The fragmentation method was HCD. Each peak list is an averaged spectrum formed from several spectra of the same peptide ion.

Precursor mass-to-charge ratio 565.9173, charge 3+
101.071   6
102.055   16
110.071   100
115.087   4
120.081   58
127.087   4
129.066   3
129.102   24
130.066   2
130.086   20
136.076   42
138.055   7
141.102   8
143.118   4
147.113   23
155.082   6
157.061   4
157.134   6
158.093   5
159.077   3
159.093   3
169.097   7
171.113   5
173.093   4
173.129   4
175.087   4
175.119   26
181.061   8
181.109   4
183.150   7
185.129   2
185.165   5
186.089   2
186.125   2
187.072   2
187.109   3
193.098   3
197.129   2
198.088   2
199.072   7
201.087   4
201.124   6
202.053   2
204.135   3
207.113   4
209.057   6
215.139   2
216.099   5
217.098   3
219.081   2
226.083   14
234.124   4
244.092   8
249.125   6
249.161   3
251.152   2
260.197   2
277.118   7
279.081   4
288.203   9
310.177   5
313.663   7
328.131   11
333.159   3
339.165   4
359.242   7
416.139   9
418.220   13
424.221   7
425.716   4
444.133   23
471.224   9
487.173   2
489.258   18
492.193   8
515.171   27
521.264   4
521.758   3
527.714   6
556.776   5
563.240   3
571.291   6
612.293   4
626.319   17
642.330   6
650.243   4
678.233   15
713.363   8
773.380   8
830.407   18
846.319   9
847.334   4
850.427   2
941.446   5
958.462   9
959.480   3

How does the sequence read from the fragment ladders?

With a charge of 3+, the precursor at m/z 565.9173 amounts to 1694.730 Da as a neutral molecule.

y ladder from the C-terminus, baseline water + proton = 19.018:
y1 147.113: +128.095 = K
y2 310.177: +163.064 = Y
y(n) 424.221: +114.044 = tentatively N, or G + G
y(n) 571.291: +147.070 = F
y(n) 642.330: +71.039 = A
y(n) 713.363: +71.033 = A
y(n) 850.427: +137.064 = H
From the last y ion to the whole peptide (MH+): 845.31 = a gap (residues unknown)

b series, read from the N-terminus, starting from a proton (1.007):
b(n) 444.133: +443.126 = a gap (residues unknown)
b(n) 515.171: +71.038 = A
b(n) 678.233: +163.062 = Y
b(n) 846.319: +168.086 = possibly A + P

These steps get as far as [443.126 Da]AY[168.086 Da]HAAF[114.044 Da]YK, leaving the gaps open.

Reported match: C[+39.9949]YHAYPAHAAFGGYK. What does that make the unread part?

C[+39.9949]YH weighs 443.126, for the gap of 443.126.
PA weighs 168.090, for the gap of 168.086.
GG weighs 114.043, for the gap of 114.044.
Its calculated mass is 1694.730 Da, and the precursor gives 1694.730.

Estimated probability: 99%
Fragment matches: 110.071: imm H, 120.081: imm F, 136.076: imm Y, 515.171: b4+, 129.102: y1-H2O+, 147.113: y1+, 444.133: b3+, 130.086: y1-NH3+, 678.233: b5+, 416.139: a3+, 846.319: b7+, 492.193: b8++, 141.102: internal PA-CO, 713.363: y7+, 424.221: y4+, 169.097: internal PA, 642.330: y6+, 527.714: b9++, 571.291: y5+, 310.177: y2+, 425.716: y8++, 650.243: a5+, 847.334: b7+ isotope, 279.081: a2+, 563.240: b10++, 333.159: internal AFGG, 850.427: y8+, 487.173: a4+